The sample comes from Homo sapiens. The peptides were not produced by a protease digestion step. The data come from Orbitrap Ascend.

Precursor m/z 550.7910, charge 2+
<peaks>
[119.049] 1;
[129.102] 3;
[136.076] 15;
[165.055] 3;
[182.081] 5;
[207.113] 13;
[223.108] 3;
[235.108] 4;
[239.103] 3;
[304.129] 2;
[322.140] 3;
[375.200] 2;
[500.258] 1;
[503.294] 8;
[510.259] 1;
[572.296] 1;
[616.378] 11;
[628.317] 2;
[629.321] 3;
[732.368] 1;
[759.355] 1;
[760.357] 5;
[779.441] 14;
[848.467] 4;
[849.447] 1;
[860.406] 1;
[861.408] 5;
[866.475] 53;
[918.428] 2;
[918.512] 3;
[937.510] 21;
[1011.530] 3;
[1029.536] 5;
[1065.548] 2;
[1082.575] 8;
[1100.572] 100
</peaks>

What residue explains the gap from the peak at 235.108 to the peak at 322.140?
The separation is 87.032, consistent with serine (S) at residue mass 87.032.

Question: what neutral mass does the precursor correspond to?
1099.567 Da. Working: subtract the proton mass 1.00728 from the m/z, then multiply by 2.

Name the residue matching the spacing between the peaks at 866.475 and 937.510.
The interval measures 71.035 and matches alanine (A), residue mass 71.037.

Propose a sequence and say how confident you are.
YASYIKREA
Probability: 0.99

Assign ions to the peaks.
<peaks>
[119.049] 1 none;
[129.102] 3 none;
[136.076] 15 imm. Y;
[165.055] 3 none;
[182.081] 5 none;
[207.113] 13 a(2);
[223.108] 3 none;
[235.108] 4 b(2);
[239.103] 3 none;
[304.129] 2 b(3)-18;
[322.140] 3 b(3);
[375.200] 2 y(3);
[500.258] 1 none;
[503.294] 8 y(4);
[510.259] 1 none;
[572.296] 1 none;
[616.378] 11 y(5);
[628.317] 2 none;
[629.321] 3 none;
[732.368] 1 none;
[759.355] 1 none;
[760.357] 5 none;
[779.441] 14 y(6);
[848.467] 4 y(7)-18;
[849.447] 1 y(7)-17;
[860.406] 1 none;
[861.408] 5 none;
[866.475] 53 y(7);
[918.428] 2 none;
[918.512] 3 none;
[937.510] 21 y(8);
[1011.530] 3 b(8);
[1029.536] 5 none;
[1065.548] 2 none;
[1082.575] 8 none;
[1100.572] 100 p
</peaks>
Probable second peptide in the scan: RGASQAGMTGY (2+, m/z 549.75): y(1) 182.08, y(2) 239.10, b(5) 500.26, b(7) 628.32, b(8) 759.36, b(9) 860.41